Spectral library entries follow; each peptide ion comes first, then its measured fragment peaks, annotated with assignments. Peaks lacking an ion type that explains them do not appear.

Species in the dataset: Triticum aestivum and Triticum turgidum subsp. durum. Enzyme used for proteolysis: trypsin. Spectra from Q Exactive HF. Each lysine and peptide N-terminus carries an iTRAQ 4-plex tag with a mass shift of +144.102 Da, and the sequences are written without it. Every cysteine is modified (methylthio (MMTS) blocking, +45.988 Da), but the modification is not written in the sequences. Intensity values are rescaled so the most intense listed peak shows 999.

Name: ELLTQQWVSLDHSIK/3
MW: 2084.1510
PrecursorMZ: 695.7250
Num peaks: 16
101.071 129 immonium Q
110.071 192 immonium H
145.109 348 whole tag
159.091 305 immonium W
274.154 111 b1
274.186 717 y1-NH3
291.214 999 y1
387.234 74 b2
404.297 651 y2
491.330 119 y3
500.317 181 b3
628.392 92 y4
743.408 78 y5
856.497 113 y6
857.481 241 b6
943.518 119 y7
Chance of being right: 99%

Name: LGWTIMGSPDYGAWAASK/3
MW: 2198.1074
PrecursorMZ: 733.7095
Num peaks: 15
104.053 164 immonium M
136.075 531 immonium Y
145.110 330 whole tag
159.091 856 immonium W
291.214 999 y1
378.246 576 y2
449.280 669 y3
520.318 824 y4
584.329 324 b4-H2O
602.339 405 b4
697.404 249 b5-H2O
706.398 426 y5
715.414 424 b5
990.508 552 b8
1202.597 407 b10
Chance of being right: 99%

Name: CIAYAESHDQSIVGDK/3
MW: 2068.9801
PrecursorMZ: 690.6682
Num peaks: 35
102.055 59 immonium E
110.071 659 immonium H
136.075 81 immonium Y
145.109 365 whole tag
197.104 60 int SH-CO
225.097 76 int SH
253.091 112 int HD
266.110 123 a1
291.214 999 y1
294.106 340 b1
340.120 61 int SHD
379.192 64 a2
406.241 75 y2
407.187 192 b2
463.262 723 y3
478.227 664 b3
562.328 637 y4
613.293 104 a4
615.306 77 y10^2
641.286 290 b4
675.413 139 y5
684.652 69 prec-H2O^3
684.990 155 prec-NH3^3
698.294 150 b11^2
712.320 314 b5
762.444 303 y6
841.366 445 b6
873.472 130 y7-NH3
890.498 163 y7
928.383 158 b7
1005.526 312 y8
1180.478 570 b9
1308.530 387 b10
1378.565 421 b11-NH3
1379.568 491 b11-NH3+i
Chance of being right: 99%